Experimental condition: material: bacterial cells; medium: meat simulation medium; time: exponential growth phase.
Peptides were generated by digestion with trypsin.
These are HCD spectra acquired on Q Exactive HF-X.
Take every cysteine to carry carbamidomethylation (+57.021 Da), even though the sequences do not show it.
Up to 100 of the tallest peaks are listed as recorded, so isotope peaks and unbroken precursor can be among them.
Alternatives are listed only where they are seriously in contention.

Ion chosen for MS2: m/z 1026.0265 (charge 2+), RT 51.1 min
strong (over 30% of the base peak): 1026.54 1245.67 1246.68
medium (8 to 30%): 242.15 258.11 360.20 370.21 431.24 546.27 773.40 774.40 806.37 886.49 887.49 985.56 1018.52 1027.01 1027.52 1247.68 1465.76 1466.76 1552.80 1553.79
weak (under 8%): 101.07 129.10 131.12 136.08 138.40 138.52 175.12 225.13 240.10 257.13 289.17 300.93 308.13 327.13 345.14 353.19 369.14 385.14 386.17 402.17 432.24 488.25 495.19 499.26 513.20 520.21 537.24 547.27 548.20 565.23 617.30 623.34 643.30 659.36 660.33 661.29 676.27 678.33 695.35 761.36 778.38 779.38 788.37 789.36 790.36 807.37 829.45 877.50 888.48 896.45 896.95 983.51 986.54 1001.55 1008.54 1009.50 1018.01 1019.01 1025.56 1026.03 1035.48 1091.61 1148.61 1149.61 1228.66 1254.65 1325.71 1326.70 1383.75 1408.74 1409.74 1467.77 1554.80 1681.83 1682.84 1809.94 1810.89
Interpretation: LQQESGYPYVINIDAANR
Probability: 0.99
Modifications: none; Calculated monoisotopic mass: 2050.0120 Da; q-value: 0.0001; Order taken from the database: L1-Q2
Annotated peaks:
  101.07 Q immonium
  136.08 Y immonium
  175.12 y1
  225.13 b2-NH3
  240.10 int QE-H2O
  242.15 b2
  257.13 int QQ
  258.11 int QE
  289.17 y2
  308.13 int SGY
  327.13 int QES-H2O
  345.14 int QES
  353.19 b3-NH3
  360.20 y3
  370.21 b3
  386.17 int QQE
  402.17 int QESG
  431.24 y4
  432.24 y4 iso1
  499.26 b4
  546.27 y5
  547.27 y5 iso1
  623.34 y11^2
  659.36 y6
  773.40 y7
  774.40 y7 iso1
  778.38 a7
  779.38 a7 iso1
  788.37 b7-H2O
  789.36 b7-NH3
  790.36 b7-NH3 iso1
  806.37 b7
  886.49 y8
  887.49 y8 iso1
  896.45 y16-H2O^2
  896.95 y16-H2O^2 iso1
  985.56 y9
  1026.03 precursor^2
  1148.61 y10
  1149.61 y10 iso1
  1245.67 y11
  1246.68 y11 iso1
  1247.68 y11 iso2
  1408.74 y12
  1409.74 y12 iso1
  1465.76 y13
  1466.76 y13 iso1
  1467.77 y13 iso2
  1552.80 y14
  1681.83 y15
  1682.84 y15 iso1